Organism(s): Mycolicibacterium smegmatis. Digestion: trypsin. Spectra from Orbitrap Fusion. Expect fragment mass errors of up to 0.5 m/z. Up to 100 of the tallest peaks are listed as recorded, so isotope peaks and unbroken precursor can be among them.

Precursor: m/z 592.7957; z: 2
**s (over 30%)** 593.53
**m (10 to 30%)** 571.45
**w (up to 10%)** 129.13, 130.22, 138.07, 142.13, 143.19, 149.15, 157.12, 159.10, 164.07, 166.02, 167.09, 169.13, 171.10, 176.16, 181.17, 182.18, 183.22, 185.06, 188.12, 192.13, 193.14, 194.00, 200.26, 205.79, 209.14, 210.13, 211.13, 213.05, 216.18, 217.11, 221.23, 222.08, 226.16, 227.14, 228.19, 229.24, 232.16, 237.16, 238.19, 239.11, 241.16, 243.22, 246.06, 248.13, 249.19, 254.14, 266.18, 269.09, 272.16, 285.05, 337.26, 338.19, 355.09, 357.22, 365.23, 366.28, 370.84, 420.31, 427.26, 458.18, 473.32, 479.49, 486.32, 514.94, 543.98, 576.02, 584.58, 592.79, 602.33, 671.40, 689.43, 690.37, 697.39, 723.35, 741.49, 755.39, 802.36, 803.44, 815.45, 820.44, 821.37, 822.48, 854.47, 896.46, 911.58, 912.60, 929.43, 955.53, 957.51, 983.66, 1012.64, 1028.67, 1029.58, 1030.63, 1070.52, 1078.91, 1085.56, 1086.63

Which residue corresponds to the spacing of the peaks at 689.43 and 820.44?
The gap amounts to 131.01; the matching residue is methionine (M) at residue mass 131.04.

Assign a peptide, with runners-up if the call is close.
VGAHMSEALNR (99%)

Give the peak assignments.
{"129.13": "a2", "157.12": "b2", "228.19": "b3", "272.16": "y2-17", "337.26": "a4", "365.23": "b4", "366.28": "b4 M+1", "473.32": "y4", "479.49": "y8^2", "514.94": "y9^2", "602.33": "y5", "671.40": "y6-18", "689.43": "y6", "690.37": "y6 M+1", "755.39": "a8", "802.36": "y7-18", "820.44": "y7", "821.37": "y7 M+1", "896.46": "b9", "957.51": "y8", "1028.67": "y9", "1085.56": "y10", "1086.63": "y10 M+1"}